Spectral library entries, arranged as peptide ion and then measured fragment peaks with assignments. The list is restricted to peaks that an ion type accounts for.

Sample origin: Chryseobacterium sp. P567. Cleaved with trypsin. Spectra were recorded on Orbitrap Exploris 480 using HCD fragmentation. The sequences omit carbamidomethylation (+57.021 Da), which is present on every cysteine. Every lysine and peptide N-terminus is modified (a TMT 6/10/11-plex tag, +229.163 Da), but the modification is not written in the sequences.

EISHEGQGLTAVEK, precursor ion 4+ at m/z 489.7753
110.07,10 imm. H
143.12,9 internal-GL-CO
145.10,3 internal-TA-CO
171.11,2 internal-GL
173.09,3 internal-TA
186.09,3 internal-GQ
201.12,4 internal-IS
229.12,3 internal-VE
230.17,10 intact tag
243.11,2 internal-GQG
244.16,8 y2-H2O^2
254.15,2 internal-GLT-H2O
272.16,2 internal-GLT
302.70,2 y3^2
339.69,3 b4-H2O^2
348.70,10 b4^2
354.14,1 internal-SHE
359.21,4 b1
372.15,1 internal-EGQG
376.28,50 y1
413.22,16 b5^2
432.72,2 b6-H2O^2
441.73,14 b6^2
472.30,4 b2
487.31,14 y2-H2O
496.75,2 b7-H2O^2
505.32,91 y2
505.76,32 b7^2
525.26,6 b8-H2O^2
525.76,9 b8-NH3^2
534.27,100 b8^2
541.32,2 b3-H2O
559.33,12 b3
581.81,2 b9-H2O^2
590.81,19 b9^2
604.39,24 y3
632.33,61 b10-H2O^2
641.34,8 b10^2
667.85,4 b11-H2O^2
668.40,2 a4
675.42,9 y4
676.85,5 b11^2
678.38,2 b4-H2O
696.39,11 b4
776.47,2 y5
797.43,1 a5
825.43,8 b5
882.45,4 b6
1010.51,2 b7
1067.53,1 b8
How sure: 0.99

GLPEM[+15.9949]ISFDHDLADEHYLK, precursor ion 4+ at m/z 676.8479
110.07,100 imm. H
120.08,8 imm. F
136.08,27 imm. Y
201.12,3 internal-IS
227.10,2 internal-PE
230.17,19 intact tag
249.10,8 internal-EH-H2O
253.09,10 internal-DH
267.11,9 internal-EH
287.19,5 b1
301.13,3 internal-HY
368.12,6 internal-DHD
372.28,7 a2
374.14,8 internal-PEM[+15.9949]
376.28,41 y1
395.25,8 y4^2
400.28,41 b2
430.17,3 internal-EHY
450.76,4 y5-H2O^2
459.77,6 y5^2
489.36,60 y2
490.59,3 y10^3
515.19,4 internal-FDHD
598.38,5 a4
609.34,4 y8^2
626.37,38 b4
652.42,55 y3
660.85,3 prec-CH4SO^4
661.10,3 prec-CH4SO^4 iso1
666.85,6 y9^2
709.41,15 b5-CH4SO
735.38,10 y10^2
744.36,10 b11^2
773.41,17 b5
789.48,9 y4
792.89,6 y11^2
800.90,4 b12^2
822.49,4 b6-CH4SO
836.42,3 b13^2
866.43,4 y12^2
886.49,3 b6
893.93,12 b14^2
909.52,4 b7-CH4SO
909.95,10 y13^2
918.53,5 y5
958.45,8 b15^2
973.52,3 b7
1033.55,6 y6
1104.59,7 y7
1171.62,6 b9-CH4SO
1217.67,4 y8
1235.62,3 b9
1332.70,3 y9
How sure: 0.99

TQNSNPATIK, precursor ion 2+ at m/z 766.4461
230.17,80 intact tag
303.22,9 a1
331.22,24 b1
376.28,88 y1
431.28,5 a2
441.27,5 b2-H2O
459.28,21 b2
489.36,28 y2
545.32,8 a3
573.32,24 b3
590.41,31 y3
632.36,10 a4
660.35,28 b4
661.44,8 y4
740.49,4 y5-H2O
746.40,12 a5
756.38,10 b5-H2O
757.37,4 b5-NH3
757.44,37 prec-H2O^2
757.93,100 prec-NH3^2
758.50,94 y5
774.39,99 b5
855.51,4 y6-NH3
871.44,4 b6
872.54,17 y6
914.48,6 a7
942.48,24 b7
959.57,15 y7
1015.53,3 a8
1025.52,11 b8-H2O
1043.53,33 b8
1073.61,18 y8
1138.60,17 b9-H2O
1156.61,14 b9
1201.67,15 y9
How sure: 0.99

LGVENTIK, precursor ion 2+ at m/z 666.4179
230.17,100 intact tag
315.26,29 a1
343.25,36 b1
372.28,1 a2
376.28,55 y1
400.28,25 b2
471.35,18 a3
489.36,21 y2
499.34,24 b3
590.41,14 y3
600.39,5 a4
628.39,27 b4
657.41,15 prec-H2O^2
657.91,23 prec-NH3^2
687.43,3 y4-NH3
704.45,26 y4
714.43,3 a5
742.43,23 b5
815.48,14 y5-H2O
825.47,5 b6-H2O
833.49,30 y5
843.48,28 b6
928.57,8 a7
932.56,8 y6
938.55,5 b7-H2O
956.56,21 b7
971.57,3 y7-H2O
972.56,2 y7-NH3
989.58,53 y7
How sure: 0.99